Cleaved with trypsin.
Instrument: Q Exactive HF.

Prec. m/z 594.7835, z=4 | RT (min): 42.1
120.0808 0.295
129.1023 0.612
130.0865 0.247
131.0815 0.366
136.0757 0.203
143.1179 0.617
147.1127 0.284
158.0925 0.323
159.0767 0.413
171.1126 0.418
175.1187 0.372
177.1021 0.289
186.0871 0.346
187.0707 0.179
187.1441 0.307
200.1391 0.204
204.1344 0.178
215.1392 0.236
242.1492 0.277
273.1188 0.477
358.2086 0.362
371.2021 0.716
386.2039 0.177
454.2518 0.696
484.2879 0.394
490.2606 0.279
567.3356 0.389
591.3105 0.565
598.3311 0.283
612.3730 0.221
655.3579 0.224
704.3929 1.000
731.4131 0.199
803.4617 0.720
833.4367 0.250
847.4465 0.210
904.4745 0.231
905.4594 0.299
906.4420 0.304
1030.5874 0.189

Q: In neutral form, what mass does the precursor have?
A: Taking the proton mass 1.00728 off the m/z and then multiplying by 4 gives 2375.105 Da.

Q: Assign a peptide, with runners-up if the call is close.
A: RVDLNGNDC[Carbamidomethyl]GELEAEHIAHAR 99%

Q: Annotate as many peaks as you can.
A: 120.0808 [b(2)-NH3^2+] | 158.0925 [y(1)-NH3] | 175.1187 [y(1)] | 177.1021 [b(3)-H2O^2+] | 371.2021 [b(3)] | 454.2518 [y(4)] | 484.2879 [b(4)] | 567.3356 [y(5)] | 598.3311 [b(5)] | 655.3579 [b(6)] | 704.3929 [y(6)] | 833.4367 [y(7)] | 904.4745 [y(8)]
Likely interfering peptide: SAGGIVLTGSAAGK (2+, m/z 594.83): 147.1127 [y(1)] | 159.0767 [b(2)] | 204.1344 [y(2)] | 273.1188 [b(4)] | 386.2039 [b(5)] | 490.2606 [y(6)] | 591.3105 [y(7)] | 803.4617 [y(9)] | 1030.5874 [y(12)]